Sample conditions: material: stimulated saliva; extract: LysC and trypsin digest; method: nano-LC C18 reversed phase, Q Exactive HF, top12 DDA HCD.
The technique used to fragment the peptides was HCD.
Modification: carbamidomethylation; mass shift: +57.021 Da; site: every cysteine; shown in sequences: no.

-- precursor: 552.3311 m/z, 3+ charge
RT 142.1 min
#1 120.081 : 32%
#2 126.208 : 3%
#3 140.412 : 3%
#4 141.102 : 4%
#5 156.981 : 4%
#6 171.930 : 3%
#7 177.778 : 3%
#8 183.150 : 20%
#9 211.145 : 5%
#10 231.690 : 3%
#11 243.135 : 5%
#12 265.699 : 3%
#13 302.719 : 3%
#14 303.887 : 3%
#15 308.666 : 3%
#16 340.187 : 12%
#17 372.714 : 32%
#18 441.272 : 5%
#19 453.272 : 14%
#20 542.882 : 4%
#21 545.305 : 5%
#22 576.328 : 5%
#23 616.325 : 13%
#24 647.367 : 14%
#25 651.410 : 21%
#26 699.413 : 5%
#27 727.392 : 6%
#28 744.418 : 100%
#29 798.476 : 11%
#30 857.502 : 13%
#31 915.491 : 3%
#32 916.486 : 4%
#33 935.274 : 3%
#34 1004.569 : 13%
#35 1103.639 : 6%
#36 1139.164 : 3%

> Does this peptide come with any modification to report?
None to report.

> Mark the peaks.
576.328 = y4, 647.367 = y5, 744.418 = y6, 372.714 = y6++, 857.502 = y7, 1004.569 = y8, 1103.639 = y9, 211.145 = b2, 340.187 = b3, 453.272 = b4, 651.410 = b6, 798.476 = b7, 727.392 = y6-NH3, 183.150 = a2, 243.135 = int(IE), 441.272 = int(ELVV), 120.081 = imm F

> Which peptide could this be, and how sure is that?
PIELVVFLPALCRK
Estimated confidence: 99%

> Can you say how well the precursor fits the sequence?
m/z calculated: 552.3286. Resulting error: +4.5 ppm.

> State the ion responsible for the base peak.
It is y6 at m/z 744.418: the last 6 residues (PALCRK), charge 1+.